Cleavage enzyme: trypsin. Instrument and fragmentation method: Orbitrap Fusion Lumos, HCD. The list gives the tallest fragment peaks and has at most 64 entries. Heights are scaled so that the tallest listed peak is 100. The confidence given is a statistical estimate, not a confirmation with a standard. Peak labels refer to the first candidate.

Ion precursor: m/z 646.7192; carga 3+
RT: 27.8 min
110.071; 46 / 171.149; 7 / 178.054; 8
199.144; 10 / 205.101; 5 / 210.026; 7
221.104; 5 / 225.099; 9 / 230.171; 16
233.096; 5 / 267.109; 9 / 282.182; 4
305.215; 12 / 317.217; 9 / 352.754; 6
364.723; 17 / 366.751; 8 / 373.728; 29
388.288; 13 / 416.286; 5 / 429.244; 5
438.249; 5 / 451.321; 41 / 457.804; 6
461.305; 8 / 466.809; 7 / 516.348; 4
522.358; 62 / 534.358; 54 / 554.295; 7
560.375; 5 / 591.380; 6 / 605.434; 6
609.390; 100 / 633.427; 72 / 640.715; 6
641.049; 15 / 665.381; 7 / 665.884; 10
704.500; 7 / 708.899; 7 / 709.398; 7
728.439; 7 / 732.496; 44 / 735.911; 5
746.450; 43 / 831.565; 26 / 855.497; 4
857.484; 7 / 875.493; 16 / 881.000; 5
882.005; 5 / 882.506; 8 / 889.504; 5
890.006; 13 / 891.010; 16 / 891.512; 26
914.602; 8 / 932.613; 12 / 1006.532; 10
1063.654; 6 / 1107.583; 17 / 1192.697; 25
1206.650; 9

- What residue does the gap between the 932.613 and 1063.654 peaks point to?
  A gap of 131.041 fits methionine (M), residue mass 131.040.

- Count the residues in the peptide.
  Length: 12 residues.

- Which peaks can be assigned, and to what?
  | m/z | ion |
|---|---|
| 451.321 | y1 |
| 522.358 | y2 |
| 609.390 | y3 |
| 746.450 | y4 |
| 373.728 | y4^2 |
| 875.493 | y5 |
| 438.249 | y5^2 |
| 1006.532 | y6 |
| 1107.583 | y7 |
| 554.295 | y7^2 |
| 1206.650 | y8 |
| 534.358 | b2 |
| 633.427 | b3 |
| 317.217 | b3^2 |
| 732.496 | b4 |
| 366.751 | b4^2 |
| 831.565 | b5 |
| 416.286 | b5^2 |
| 932.613 | b6 |
| 466.809 | b6^2 |
| 1063.654 | b7 |
| 1192.697 | b8 |
| 665.381 | b9^2 |
| 708.899 | b10^2 |
| 591.380 | y3-H2O |
| 728.439 | y4-H2O |
| 364.723 | y4-H2O^2 |
| 857.484 | y5-H2O |
| 429.244 | y5-H2O^2 |
| 516.348 | b2-H2O |
| 914.602 | b6-H2O |
| 457.804 | b6-H2O^2 |
| 605.434 | a3 |
| 704.500 | a4 |
| 640.715 | parent-H2O^3 |
| 171.149 | internal VV-CO |
| 199.144 | internal VV |
| 205.101 | internal TM-CO |
| 225.099 | internal HS |
| 233.096 | internal TM |
| 267.109 | internal EH |
| 110.071 | imm H |
| 305.215 | tag ion |
| 665.884 | b9^2 iso1 |
| 709.398 | b10^2 iso1 |

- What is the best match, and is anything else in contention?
  - TK[TMTpro]VVVTMEHSAK[TMTpro] (99%)

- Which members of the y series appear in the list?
  y1, y2, y3, y4, y5, y6, y7 and y8.